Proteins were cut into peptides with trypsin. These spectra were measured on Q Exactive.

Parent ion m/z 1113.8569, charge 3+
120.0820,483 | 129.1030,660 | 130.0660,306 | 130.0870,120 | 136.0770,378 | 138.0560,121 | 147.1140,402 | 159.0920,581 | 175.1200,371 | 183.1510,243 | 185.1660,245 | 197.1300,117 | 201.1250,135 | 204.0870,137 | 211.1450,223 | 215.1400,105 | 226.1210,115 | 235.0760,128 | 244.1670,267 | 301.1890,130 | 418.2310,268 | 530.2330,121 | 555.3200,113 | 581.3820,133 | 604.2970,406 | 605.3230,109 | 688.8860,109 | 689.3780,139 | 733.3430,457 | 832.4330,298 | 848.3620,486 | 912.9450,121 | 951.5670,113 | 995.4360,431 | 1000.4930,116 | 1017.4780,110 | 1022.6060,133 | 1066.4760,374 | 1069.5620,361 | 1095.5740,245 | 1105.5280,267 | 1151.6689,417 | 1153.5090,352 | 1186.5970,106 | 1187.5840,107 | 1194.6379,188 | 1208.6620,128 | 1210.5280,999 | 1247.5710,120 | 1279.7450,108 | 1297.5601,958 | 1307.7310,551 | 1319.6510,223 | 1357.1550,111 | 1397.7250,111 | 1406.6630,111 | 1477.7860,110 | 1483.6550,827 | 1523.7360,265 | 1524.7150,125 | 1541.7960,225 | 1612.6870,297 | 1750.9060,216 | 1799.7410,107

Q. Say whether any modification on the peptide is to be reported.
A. Yes. Mods: oxidation on M15.

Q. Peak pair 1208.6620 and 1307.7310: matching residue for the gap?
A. The residue matching the gap of 99.0690 is valine (V), residue mass 99.0684.

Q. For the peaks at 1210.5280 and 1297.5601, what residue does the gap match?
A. The residue mass of serine (S) is 87.0320, which matches the gap of 87.0321.

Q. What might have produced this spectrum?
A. IPLTRPSSVAEGVSM(ox)WEWSGSAFDEGEEAAK (prob. 0.99)

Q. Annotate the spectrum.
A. y12 1210.5280 | y13 1297.5601 | y14 1483.6550 | y1-H2O 129.1030 | immonium W 159.0920 | b13 1307.7310 | y8 848.3620 | immonium F 120.0820 | y7 733.3430 | y9 995.4360 | y6 604.2970 | y1 147.1140 | y10 1066.4760 | y11 1153.5090 | y15 1612.6870 | y4 418.2310 | a2 183.1510 | b15 1541.7960 | b2 211.1450 | b14-NH3^2 689.3780 | y2-NH3 201.1250 | b5 581.3820 | b10 1022.6060 | b12 1208.6620 | int. SM(ox) 235.0760 | y1-NH3 130.0870 | int. LT-H2O 197.1300 | b9 951.5670 | b14-H2O^2 688.8860 | a13 1279.7450 | int. LT 215.1400